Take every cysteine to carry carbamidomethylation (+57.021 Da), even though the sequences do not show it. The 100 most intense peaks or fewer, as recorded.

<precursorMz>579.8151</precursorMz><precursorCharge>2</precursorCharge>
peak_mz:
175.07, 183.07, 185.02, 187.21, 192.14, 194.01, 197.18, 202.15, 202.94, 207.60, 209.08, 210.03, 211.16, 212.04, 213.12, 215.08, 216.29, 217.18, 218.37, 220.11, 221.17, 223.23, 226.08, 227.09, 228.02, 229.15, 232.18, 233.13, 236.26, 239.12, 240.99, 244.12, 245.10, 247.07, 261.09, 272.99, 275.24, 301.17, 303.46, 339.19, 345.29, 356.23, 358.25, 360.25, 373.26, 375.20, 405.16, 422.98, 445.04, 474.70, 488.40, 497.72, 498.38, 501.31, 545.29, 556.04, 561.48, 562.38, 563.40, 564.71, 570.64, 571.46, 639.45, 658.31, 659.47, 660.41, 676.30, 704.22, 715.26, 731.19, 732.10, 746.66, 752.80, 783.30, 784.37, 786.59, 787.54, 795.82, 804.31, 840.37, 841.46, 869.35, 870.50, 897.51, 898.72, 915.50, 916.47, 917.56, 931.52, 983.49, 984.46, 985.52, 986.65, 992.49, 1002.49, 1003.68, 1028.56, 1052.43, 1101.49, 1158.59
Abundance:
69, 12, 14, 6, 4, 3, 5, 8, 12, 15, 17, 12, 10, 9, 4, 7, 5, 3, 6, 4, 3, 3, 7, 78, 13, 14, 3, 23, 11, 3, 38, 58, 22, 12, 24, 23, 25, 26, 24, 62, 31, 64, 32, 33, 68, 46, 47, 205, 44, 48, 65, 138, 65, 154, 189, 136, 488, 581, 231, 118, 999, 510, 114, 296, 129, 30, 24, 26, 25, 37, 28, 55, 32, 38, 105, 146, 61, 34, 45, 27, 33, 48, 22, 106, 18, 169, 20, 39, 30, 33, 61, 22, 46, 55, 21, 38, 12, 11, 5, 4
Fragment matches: parent-H2O²⁺ (570.64); y5 (561.48); y6 (658.31); y8 (915.50); b4 (501.31); y7 (786.59); y6+i (659.47); b8 (897.51); b7 (784.37); b2-NH3 (227.09); y1 (175.07); b3 (373.26); b3-NH3 (356.23); b9 (984.46); y7+i (787.54); y3 (375.20); y3-NH3 (358.25); a3 (345.29); b9+i (985.52); y8+i (916.47)
Matches: {"SREQPSVLSR": "99%"}
Explained intensity: 45%
Cleavages seen: 7 of 9
Organism: Homo sapiens
Residues whose order the peaks leave open: S1-R2, S6-V7

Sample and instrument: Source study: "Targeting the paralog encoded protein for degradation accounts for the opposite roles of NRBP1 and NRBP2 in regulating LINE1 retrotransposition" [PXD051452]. Taxonomy: Homo sapiens. The study asks how the paralogous pseudokinases NRBP1 and NRBP2 regulate LINE1 retrotransposition. Endogenous NRBP1/2 was immunoprecipitated from MCF-7 cells with an antibody recognising both proteins and compared with a normal rabbit IgG control, in three replicates, to define the interactome. The proteins underwent trypsin digestion. Fragment m/z values are accurate only to about 0.5.